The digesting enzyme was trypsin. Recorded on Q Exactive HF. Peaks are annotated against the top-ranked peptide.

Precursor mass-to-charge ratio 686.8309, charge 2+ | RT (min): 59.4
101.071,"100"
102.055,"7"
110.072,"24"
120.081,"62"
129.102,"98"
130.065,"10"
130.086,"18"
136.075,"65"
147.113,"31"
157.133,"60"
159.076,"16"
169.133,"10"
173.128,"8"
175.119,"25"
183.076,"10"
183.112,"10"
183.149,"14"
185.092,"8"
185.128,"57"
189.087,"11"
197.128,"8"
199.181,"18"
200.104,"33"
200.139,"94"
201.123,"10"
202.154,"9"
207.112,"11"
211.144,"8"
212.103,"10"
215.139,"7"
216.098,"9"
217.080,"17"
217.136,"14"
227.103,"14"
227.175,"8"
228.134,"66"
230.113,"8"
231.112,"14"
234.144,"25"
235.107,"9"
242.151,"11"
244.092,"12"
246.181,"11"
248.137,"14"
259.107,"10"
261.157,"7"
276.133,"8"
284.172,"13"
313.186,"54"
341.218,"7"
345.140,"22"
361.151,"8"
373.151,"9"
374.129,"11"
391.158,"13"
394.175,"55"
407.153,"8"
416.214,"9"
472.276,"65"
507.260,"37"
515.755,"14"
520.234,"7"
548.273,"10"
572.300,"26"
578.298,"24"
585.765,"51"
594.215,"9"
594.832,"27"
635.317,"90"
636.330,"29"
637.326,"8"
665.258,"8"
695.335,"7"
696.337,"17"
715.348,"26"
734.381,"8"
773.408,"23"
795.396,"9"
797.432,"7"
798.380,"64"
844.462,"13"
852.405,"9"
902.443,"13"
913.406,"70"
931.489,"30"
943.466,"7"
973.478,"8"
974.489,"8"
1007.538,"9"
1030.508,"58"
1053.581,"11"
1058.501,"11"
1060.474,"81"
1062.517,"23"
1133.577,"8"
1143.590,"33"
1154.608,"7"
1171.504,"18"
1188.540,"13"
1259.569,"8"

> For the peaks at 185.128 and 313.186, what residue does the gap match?
Subtraction gives 128.058, which matches the residue mass of glutamine (Q) (128.059).

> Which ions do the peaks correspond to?
147.11 [y1] | 234.14 [y2] | 394.18 [y3] | 507.26 [y4] | 578.30 [y5] | 635.32 [y6] | 798.38 [y7] | 913.41 [y8] | 1060.47 [y9] | 1188.54 [y10] | 1259.57 [y11] | 185.13 [b2] | 313.19 [b3] | 129.10 [y1-H2O] | 130.09 [y1-NH3] | 1171.50 [y10-NH3] | 585.77 [y10-H2O^2] | 157.13 [a2] | 242.15 [GAL internal] | 361.15 [LC(+57.02)S internal] | 391.16 [QFD internal] | 407.15 [DYGA internal] | 101.07 [imm Q] | 120.08 [imm F] | 136.08 [imm Y]

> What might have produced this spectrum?
LAQFDYGALC(+57.02)SK
P(correct): 99%

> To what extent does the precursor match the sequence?
The error is -1.5 ppm, given a calculated m/z of 686.8319.

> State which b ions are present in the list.
b2 and b3.

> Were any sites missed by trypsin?
None.